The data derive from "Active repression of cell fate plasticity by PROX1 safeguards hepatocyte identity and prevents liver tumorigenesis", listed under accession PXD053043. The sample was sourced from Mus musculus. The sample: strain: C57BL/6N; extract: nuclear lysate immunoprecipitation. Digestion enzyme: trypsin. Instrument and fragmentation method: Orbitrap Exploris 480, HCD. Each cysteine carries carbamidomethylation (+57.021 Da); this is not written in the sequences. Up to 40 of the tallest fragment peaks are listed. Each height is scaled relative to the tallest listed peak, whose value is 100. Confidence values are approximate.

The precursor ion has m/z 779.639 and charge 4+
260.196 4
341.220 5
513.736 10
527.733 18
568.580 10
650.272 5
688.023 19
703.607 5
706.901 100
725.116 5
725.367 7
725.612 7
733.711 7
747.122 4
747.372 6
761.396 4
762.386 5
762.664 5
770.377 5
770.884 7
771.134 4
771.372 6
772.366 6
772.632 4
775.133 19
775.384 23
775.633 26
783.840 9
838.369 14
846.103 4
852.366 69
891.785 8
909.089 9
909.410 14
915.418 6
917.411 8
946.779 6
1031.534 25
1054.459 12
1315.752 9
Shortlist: {"MSSHHLSHHPCSPAHPPSTAEGLSLSLIK": 0.90}
Formula: C134H211N41O41S2
Monoisotopic mass: 3114.5128 Da
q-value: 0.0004
Observed mass: 3114.527 Da
Order not fixed by the main ion series: M1-S2, S3-H4, L6-H8, P10-A14, P17-E21, G22-L27, I28-K29
Ion assignments: 260.196 y2, 527.733 b9(2+), 568.580 b15(3+), 650.272 internal-PCSPAH, 688.023 y20(3+), 706.901 y14(2+), 725.116 y27(4+), 725.367 y27(4+) isotope, 725.612 y27(4+) 2nd isotope, 733.711 y21(3+), 762.664 b21(3+), 775.133 parent-H2O(4+), 775.384 parent-NH3(4+), 775.633 parent-NH3(4+) isotope, 783.840 b14(2+), 846.103 y24(3+), 852.366 b15(2+), 891.785 y25(3+), 917.411 b8, 1031.534 y20(2+), 1054.459 b9, 1315.752 y13